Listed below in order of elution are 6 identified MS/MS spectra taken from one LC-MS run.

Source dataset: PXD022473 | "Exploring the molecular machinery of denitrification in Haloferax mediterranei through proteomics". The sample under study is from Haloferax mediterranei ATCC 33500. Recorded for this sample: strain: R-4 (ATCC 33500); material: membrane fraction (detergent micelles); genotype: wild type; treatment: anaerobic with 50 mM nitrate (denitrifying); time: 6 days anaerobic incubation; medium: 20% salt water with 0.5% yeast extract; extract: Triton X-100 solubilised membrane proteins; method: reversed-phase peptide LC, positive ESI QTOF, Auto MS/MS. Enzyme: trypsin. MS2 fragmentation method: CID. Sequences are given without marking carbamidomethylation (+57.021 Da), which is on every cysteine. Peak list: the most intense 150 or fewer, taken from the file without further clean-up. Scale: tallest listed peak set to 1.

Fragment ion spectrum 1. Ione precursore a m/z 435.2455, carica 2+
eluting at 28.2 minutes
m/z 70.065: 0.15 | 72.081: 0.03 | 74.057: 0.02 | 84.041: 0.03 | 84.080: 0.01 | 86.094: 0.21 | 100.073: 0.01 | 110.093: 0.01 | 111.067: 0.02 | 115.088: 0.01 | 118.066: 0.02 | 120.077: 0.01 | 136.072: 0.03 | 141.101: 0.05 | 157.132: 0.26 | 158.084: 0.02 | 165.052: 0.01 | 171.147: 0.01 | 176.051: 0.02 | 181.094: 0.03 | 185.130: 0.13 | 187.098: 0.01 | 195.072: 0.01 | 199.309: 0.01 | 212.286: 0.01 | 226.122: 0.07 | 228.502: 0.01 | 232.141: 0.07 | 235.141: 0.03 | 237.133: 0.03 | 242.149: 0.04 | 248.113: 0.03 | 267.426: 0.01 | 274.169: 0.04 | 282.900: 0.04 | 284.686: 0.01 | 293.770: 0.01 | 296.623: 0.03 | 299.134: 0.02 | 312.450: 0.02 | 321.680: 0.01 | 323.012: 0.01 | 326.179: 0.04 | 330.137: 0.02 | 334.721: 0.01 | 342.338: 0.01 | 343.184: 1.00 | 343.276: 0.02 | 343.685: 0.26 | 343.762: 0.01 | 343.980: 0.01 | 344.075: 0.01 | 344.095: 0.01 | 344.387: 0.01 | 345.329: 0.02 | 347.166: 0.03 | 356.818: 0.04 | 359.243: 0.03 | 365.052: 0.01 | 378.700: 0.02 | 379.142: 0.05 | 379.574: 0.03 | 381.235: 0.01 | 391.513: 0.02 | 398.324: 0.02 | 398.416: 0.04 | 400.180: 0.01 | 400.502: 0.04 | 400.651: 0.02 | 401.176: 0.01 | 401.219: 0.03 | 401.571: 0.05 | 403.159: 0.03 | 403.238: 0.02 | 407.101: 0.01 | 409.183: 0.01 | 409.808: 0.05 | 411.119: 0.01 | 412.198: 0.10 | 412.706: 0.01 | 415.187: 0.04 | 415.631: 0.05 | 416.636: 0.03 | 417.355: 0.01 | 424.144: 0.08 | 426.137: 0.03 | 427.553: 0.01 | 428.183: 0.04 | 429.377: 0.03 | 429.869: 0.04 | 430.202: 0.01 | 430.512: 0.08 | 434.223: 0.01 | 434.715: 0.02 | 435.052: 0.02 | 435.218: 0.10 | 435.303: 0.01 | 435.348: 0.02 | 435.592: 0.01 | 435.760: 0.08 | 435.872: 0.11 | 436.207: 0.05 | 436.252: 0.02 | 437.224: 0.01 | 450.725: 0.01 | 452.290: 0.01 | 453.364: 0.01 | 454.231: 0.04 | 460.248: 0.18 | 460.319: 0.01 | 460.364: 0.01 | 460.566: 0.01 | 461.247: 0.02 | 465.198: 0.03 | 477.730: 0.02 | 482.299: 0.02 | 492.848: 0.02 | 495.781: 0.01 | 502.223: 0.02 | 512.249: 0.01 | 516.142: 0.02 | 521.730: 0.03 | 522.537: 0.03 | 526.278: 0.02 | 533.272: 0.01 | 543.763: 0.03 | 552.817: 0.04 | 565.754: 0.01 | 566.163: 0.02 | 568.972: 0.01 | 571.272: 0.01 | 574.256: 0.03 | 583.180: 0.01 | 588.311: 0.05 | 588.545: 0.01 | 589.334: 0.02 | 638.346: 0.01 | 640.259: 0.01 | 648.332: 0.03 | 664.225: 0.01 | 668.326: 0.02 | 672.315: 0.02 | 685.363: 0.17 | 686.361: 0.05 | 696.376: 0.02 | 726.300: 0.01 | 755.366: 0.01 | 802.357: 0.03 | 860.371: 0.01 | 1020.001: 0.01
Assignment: LAPQLDGR (confident, 99%)
Labelled peaks: 343.184 y6++ | 343.685 y6++ M+1 | 157.132 a2 | 86.094 L/I immonium | 460.248 y4 | 685.363 y6 | 70.065 P immonium | 185.130 b2 | 232.141 y2 | 686.361 y6 M+1 | 588.311 y5 | 454.231 int. PQLD | 242.149 int. QL | 347.166 y3 | 378.700 y7++ | 330.137 y3-NH3 | 668.326 y6-NH3 | 571.272 y5-NH3 | 638.346 b6

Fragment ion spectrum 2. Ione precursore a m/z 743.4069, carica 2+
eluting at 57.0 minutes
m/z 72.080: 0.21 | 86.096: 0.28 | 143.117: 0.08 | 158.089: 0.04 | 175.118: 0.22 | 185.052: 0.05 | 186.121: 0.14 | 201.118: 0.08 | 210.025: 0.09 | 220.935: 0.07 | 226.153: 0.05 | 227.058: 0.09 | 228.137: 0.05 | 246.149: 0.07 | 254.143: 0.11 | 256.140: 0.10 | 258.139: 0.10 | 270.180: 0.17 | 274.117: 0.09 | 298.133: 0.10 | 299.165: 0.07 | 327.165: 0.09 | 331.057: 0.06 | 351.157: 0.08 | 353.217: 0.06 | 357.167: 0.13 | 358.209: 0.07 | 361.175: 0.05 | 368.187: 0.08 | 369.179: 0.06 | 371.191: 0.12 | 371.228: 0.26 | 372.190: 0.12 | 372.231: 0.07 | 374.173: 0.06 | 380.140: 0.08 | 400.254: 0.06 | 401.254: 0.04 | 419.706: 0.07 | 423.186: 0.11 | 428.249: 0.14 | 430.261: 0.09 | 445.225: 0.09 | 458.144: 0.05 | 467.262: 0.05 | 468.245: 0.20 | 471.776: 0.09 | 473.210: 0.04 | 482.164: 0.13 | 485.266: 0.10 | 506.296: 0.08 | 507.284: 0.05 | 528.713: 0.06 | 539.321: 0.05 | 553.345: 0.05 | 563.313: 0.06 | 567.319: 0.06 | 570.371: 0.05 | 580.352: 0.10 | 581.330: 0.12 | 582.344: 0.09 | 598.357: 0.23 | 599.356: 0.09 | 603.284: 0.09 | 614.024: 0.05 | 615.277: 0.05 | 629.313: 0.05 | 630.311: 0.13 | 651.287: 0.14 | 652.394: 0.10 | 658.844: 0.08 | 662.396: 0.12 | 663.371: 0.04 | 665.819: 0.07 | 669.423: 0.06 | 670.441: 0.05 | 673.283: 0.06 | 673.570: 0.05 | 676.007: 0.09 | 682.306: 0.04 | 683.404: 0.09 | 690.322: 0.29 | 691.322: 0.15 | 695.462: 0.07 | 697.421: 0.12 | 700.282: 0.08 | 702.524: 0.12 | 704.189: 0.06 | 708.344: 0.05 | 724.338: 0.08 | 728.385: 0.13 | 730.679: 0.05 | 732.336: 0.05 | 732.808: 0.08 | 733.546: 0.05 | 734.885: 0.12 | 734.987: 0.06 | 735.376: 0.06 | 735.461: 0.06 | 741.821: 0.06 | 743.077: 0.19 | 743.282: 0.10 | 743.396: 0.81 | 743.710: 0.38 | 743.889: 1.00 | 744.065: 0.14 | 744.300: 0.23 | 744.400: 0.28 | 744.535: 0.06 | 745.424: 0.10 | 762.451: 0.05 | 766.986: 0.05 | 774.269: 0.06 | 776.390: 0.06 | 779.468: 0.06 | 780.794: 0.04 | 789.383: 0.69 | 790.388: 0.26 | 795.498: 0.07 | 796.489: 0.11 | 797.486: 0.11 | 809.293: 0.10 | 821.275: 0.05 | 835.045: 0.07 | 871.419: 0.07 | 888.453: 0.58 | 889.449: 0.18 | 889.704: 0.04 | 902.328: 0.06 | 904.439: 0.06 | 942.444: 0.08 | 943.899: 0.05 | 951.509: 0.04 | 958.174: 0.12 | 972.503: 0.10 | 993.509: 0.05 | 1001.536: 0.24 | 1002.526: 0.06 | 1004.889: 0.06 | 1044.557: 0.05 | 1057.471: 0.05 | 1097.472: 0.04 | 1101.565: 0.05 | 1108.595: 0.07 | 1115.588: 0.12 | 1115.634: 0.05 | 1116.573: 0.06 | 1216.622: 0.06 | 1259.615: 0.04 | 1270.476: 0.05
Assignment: LGVTNLVVSNQDAR (confident, 99%)
Labelled peaks: 789.383 y7 | 888.453 y8 | 690.322 y6 | 86.096 L/I immonium | 371.228 b4 | 790.388 y7 M+1 | 1001.536 y9 | 598.357 b6 | 175.118 y1 | 72.080 V immonium | 468.245 b5-NH3 | 889.449 y8 M+1 | 270.180 b3 | 691.322 y6 M+1 | 428.249 int. VTNL | 1115.588 y10 | 581.330 b6-NH3 | 372.190 int. GVTN | 697.421 b7 | 734.885 precursor-NH3++ | 796.489 b8 | 580.352 b6-H2O | 485.266 b5 | 599.356 b6 M+1 | 603.284 y5 | 143.117 a2 | 1108.595 b11-NH3 | 372.231 b4 M+1 | 871.419 y8-NH3 | 1216.622 y11 | 669.423 a7 | 779.468 b8-NH3 | 353.217 b4-H2O | 673.283 y6-NH3 | 467.262 b5-H2O | 158.089 y1-NH3

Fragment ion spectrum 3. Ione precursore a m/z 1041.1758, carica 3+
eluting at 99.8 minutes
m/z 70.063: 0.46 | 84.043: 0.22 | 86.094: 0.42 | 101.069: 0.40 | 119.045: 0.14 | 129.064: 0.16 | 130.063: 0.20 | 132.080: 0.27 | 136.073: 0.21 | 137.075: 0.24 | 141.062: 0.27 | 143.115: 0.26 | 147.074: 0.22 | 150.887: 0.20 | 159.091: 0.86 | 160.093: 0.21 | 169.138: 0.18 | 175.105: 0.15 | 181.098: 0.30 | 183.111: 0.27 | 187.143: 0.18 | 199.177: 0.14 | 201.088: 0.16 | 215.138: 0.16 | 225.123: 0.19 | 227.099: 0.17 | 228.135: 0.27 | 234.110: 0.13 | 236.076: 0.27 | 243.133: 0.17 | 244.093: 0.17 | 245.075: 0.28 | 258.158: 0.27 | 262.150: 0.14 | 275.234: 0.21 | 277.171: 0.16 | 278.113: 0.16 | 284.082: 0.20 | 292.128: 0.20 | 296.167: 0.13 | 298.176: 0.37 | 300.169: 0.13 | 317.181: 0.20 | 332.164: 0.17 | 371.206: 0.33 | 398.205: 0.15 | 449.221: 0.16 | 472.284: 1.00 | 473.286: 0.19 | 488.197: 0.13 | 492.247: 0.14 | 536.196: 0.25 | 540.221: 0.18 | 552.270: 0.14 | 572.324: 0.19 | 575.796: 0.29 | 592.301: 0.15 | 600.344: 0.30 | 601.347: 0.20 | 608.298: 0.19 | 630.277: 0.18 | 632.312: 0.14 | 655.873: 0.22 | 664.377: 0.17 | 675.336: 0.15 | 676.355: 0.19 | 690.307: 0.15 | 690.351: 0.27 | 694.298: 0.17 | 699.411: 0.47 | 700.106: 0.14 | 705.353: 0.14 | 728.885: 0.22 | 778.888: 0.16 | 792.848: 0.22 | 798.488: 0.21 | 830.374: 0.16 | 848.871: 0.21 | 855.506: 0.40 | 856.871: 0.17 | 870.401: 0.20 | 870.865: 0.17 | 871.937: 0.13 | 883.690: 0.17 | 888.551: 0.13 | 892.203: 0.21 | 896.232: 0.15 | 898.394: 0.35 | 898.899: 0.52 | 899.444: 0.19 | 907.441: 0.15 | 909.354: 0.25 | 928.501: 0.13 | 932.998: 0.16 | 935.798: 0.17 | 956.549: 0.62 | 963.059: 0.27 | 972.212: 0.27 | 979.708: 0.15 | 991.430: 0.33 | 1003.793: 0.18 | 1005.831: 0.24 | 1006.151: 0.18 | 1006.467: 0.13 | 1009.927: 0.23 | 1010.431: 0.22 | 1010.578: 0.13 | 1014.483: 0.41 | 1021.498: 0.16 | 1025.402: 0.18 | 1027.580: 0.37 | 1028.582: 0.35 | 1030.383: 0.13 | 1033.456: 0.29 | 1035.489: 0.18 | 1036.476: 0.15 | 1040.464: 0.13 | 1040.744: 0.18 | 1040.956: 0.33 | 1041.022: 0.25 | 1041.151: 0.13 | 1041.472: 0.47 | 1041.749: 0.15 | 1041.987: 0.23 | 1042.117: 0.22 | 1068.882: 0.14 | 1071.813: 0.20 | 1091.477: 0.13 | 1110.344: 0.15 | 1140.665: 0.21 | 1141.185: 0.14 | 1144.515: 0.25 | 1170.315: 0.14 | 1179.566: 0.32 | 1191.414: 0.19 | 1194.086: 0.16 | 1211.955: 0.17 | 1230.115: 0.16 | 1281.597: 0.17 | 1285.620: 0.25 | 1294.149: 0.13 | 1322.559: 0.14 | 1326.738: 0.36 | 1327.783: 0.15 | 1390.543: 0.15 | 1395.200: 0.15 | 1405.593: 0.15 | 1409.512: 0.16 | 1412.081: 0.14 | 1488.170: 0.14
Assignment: TTLYNNYYQDEYQVWIATGVVQPISR (fairly confident, 90%)
Labelled peaks: 472.284 y4 | 159.091 W immonium | 956.549 y9 | 699.411 y6 | 70.063 P immonium | 86.094 L/I immonium | 855.506 y8 | 101.069 Q immonium | 298.176 b3-H2O | 1027.580 y10 | 1326.738 y12 | 1028.582 y10 M+1 | 371.206 int. WIA | 600.344 y5 | 1033.456 b8 | 228.135 y4-NH3++ | 536.196 int. YQDE | 84.043 E-H2O immonium | 798.488 y7 | 1140.665 y11 | 160.093 W immonium M+1 | 136.073 Y immonium | 870.401 b7 | 601.347 y5 M+1 | 473.286 y4 M+1 | 1035.489 precursor-NH3+++ | 690.307 b6-NH3 | 1405.593 b11 | 175.105 a2 | 262.150 y2

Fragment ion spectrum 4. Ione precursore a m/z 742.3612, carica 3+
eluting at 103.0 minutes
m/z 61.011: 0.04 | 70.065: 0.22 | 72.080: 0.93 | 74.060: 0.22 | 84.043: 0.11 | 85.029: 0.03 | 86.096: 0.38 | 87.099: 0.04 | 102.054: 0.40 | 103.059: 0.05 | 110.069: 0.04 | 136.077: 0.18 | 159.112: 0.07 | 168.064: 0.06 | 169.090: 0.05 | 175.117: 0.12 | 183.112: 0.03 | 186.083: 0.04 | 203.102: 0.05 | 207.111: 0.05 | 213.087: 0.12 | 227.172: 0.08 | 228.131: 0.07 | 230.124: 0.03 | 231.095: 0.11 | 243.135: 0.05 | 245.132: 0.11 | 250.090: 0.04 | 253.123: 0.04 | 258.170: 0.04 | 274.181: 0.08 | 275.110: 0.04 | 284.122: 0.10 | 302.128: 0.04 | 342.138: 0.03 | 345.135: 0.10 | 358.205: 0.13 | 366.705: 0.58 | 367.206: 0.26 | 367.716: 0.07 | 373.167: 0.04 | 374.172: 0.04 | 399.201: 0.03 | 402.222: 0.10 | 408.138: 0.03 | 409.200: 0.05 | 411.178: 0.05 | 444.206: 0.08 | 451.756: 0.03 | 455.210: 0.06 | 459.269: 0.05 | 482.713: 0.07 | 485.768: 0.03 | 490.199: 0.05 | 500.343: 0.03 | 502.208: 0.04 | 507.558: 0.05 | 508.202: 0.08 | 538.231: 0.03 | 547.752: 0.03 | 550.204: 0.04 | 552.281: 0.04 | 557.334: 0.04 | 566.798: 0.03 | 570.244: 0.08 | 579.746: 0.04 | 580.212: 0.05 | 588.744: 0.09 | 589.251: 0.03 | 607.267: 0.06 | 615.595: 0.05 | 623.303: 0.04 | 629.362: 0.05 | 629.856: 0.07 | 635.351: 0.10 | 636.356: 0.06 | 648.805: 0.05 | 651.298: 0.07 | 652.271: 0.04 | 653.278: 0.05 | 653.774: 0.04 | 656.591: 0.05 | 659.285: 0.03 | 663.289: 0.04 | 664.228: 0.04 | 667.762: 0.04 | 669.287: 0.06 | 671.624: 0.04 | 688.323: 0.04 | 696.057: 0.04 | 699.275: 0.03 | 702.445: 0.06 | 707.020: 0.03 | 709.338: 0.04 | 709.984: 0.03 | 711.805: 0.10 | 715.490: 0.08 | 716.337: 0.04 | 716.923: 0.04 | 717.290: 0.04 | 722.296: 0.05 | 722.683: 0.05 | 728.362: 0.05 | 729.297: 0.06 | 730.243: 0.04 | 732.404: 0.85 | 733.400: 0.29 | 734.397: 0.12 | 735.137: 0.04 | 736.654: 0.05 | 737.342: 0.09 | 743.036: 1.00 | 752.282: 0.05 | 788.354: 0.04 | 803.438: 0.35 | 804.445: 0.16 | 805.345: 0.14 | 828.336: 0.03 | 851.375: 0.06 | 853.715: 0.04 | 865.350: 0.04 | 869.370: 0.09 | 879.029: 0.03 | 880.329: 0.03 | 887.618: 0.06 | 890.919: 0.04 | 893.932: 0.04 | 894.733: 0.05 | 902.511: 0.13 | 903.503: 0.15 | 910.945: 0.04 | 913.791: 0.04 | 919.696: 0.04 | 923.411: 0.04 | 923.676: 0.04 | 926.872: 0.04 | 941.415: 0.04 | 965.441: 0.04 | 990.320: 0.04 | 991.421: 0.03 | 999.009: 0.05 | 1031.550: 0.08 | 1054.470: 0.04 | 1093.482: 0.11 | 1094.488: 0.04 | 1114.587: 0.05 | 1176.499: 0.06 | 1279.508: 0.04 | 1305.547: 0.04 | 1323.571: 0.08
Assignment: VSDAAYDELETEVAPFLEAR (confident, 99%)
Labelled peaks: 72.080 V immonium | 732.404 y6 | 366.705 y6++ | 102.054 E immonium | 86.096 L/I immonium | 803.438 y7 | 367.206 y6++ M+1 | 70.065 P immonium | 74.060 T immonium | 136.077 Y immonium | 804.445 y7 M+1 | 902.511 y8 | 213.087 int. ET-H2O | 175.117 y1 | 84.043 E-H2O immonium | 231.095 int. ET | 1093.482 b10 | 402.222 y7++ | 284.122 b3-H2O | 635.351 y5 | 444.206 b5 | 1031.550 y9 | 1323.571 b12 | 159.112 a2 | 1176.499 b11-H2O | 636.356 y5 M+1 | 607.267 b6 | 103.059 E immonium M+1 | 243.135 int. EL | 1114.587 y10-H2O | 722.296 b7 | 203.102 int. ET-CO | 709.338 y19+++ | 373.167 b4 | 1305.547 b12-H2O | 302.128 b3 | 87.099 L/I immonium M+1 | 1094.488 b10 M+1 | 566.798 y10++ | 451.756 y8++ | 408.138 int. YDE

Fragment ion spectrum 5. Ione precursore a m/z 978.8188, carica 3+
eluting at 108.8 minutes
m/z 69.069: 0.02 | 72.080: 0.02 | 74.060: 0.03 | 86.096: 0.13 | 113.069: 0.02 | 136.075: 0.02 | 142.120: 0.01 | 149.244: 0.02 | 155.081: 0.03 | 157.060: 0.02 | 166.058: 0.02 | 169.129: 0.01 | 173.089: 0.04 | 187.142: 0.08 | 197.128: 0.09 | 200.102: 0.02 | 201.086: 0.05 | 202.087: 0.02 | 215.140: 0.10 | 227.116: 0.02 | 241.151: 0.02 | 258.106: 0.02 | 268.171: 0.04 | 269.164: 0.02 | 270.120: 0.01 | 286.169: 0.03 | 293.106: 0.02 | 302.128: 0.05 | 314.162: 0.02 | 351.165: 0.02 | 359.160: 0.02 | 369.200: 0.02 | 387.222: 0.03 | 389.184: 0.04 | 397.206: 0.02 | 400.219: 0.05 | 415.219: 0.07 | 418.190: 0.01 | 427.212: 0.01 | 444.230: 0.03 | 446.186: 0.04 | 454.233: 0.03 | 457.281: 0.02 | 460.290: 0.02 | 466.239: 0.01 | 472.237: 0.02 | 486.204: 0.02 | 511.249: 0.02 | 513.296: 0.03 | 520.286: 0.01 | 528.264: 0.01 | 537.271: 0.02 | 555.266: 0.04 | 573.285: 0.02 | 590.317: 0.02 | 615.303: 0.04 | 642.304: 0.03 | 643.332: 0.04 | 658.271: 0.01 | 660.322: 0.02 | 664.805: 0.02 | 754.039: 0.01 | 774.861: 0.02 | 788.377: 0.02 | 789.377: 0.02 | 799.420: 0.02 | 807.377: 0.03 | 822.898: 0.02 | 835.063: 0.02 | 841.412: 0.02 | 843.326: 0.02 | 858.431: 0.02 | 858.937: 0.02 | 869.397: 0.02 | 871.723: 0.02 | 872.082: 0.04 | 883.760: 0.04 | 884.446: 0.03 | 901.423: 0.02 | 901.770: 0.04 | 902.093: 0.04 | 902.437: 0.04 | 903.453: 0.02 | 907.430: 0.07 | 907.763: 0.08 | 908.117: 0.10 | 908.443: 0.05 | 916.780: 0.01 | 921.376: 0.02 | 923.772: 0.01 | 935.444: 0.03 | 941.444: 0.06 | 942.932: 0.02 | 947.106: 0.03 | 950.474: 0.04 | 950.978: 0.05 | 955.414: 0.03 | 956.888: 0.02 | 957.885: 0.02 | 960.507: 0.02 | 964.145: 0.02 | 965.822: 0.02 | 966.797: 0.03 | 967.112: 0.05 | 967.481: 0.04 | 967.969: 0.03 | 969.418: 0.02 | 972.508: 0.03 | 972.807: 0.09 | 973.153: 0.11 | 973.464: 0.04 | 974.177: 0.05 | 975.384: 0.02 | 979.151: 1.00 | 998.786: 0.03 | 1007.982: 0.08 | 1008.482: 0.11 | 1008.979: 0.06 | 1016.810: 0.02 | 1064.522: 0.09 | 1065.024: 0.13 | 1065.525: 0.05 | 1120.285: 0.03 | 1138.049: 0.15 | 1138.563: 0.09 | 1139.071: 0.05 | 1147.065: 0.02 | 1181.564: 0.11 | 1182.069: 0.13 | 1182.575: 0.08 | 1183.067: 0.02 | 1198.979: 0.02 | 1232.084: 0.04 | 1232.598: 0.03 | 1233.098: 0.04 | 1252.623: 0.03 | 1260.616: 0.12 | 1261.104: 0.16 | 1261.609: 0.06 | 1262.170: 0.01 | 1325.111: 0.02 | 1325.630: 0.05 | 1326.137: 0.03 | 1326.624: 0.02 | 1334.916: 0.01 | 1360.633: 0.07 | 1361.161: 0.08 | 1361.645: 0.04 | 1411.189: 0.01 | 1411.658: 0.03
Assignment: ITAEGTSFLDNAASDVLSDLDRPELER (fairly confident, 90%)
Labelled peaks: 1138.049 y20++ | 1065.024 y19++ M+1 | 1182.069 y21++ M+1 | 86.096 L/I immonium | 1260.616 y23++ | 1181.564 y21++ | 1008.482 y18++ M+1 | 215.140 b2 | 1064.522 y19++ | 197.128 b2-H2O | 972.807 precursor-H2O+++ | 1182.575 y21++ M+2 | 1007.982 y18++ | 187.142 a2 | 907.763 y25+++ M+1 | 907.430 y25+++ | 415.219 b4 | 1360.633 y25++ | 941.444 y17-H2O++ | 1008.979 y18++ M+2 | 400.219 y6++ | 201.086 int. AE | 1325.630 y11-NH3 | 950.978 y17++ M+1 | 1065.525 y19++ M+2 | 1232.084 y22++ | 643.332 y5 | 268.171 b3-H2O | 950.474 y17++ | 615.303 y10++ | 555.266 b6-H2O | 173.089 int. TA | 642.304 b7-H2O | 884.446 y16-H2O++ | 454.233 b5-H2O | 74.060 T immonium | 807.377 b8 | 286.169 b3 | 387.222 a4 | 155.081 int. TA-H2O | 1325.111 y24++ | 72.080 V immonium | 799.420 y6 | 789.377 b8-H2O | 472.237 b5 | 1183.067 y21++ M+3 | 258.106 int. AEG | 660.322 b7 | 573.285 b6 | 1326.624 y11-NH3 M+1 | 397.206 b4-H2O | 1411.189 y26++ | 528.264 y4-H2O

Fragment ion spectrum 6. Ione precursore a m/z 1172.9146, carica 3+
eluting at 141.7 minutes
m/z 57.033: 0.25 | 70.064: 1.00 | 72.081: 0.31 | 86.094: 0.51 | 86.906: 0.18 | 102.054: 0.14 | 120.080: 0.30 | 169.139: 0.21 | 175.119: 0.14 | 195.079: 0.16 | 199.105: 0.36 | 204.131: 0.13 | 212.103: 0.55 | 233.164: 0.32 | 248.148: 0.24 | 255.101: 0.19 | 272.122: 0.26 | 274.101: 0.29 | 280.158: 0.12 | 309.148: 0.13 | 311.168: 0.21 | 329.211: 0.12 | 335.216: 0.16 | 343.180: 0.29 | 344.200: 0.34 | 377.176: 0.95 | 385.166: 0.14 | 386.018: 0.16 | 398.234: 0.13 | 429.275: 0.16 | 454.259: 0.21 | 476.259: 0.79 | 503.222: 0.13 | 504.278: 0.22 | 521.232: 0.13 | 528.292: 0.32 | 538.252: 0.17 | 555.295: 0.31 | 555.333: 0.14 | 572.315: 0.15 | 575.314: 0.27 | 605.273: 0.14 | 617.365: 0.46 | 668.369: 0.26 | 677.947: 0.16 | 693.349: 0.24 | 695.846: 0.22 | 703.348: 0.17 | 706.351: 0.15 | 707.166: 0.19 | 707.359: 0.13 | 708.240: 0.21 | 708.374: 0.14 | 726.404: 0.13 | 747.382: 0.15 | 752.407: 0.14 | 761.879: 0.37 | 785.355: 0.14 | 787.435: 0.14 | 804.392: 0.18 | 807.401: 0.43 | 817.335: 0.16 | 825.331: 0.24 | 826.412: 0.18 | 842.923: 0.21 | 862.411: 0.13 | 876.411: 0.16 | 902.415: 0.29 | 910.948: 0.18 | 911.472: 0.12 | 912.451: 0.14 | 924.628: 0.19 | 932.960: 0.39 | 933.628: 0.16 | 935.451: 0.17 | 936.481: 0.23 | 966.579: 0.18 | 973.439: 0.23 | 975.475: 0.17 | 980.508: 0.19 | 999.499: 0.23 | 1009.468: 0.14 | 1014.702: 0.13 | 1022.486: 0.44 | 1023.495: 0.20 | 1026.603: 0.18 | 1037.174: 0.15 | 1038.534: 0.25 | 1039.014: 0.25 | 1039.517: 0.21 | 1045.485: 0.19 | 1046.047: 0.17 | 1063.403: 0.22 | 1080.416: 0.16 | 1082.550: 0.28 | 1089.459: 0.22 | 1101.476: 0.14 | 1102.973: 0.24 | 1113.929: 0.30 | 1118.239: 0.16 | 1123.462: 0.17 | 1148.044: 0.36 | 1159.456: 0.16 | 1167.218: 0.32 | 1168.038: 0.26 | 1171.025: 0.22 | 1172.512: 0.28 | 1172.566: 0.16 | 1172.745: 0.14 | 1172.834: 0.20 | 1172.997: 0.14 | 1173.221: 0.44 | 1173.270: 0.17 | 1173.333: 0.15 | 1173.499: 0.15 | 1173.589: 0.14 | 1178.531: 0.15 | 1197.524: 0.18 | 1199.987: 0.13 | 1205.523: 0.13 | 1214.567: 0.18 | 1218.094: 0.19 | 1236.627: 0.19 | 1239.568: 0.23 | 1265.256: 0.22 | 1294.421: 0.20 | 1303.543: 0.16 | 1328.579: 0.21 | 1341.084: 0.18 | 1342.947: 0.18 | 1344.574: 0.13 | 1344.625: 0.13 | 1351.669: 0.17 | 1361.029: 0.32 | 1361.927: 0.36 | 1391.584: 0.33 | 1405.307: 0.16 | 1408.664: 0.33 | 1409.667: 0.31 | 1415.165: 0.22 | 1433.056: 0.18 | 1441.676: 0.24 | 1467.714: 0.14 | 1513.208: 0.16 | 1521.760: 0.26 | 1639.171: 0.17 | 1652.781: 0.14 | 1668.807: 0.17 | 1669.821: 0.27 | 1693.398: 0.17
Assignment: TALAFLGMNYMDLPNPVFIGDTLSQTMVVSDR (confident, 99%)
Labelled peaks: 70.064 P immonium | 377.176 y3 | 86.094 L/I immonium | 617.365 b6 | 1022.486 y9 | 807.401 y7 | 932.960 y17++ | 1408.664 y13 | 1167.218 precursor-NH3+++ | 1409.667 y13 M+1 | 72.081 V immonium | 120.080 F immonium | 274.101 int. GDT | 1082.550 b10 | 575.314 y5 | 1669.821 y15 M+1 | 668.369 int. PNPVFI | 1521.760 y14 | 1038.534 y19++ | 1441.676 b13 | 504.278 b5 | 695.846 y13-H2O++ | 1328.579 b12 | 311.168 int. NPV | 1023.495 y9 M+1 | 1218.094 y22++ | 1236.627 y11 | 826.412 y15-NH3++ | 1668.807 y15 | 1351.669 y12 | 935.451 y8 | 706.351 y6 | 175.119 y1 | 1652.781 b15 | 707.359 y6 M+1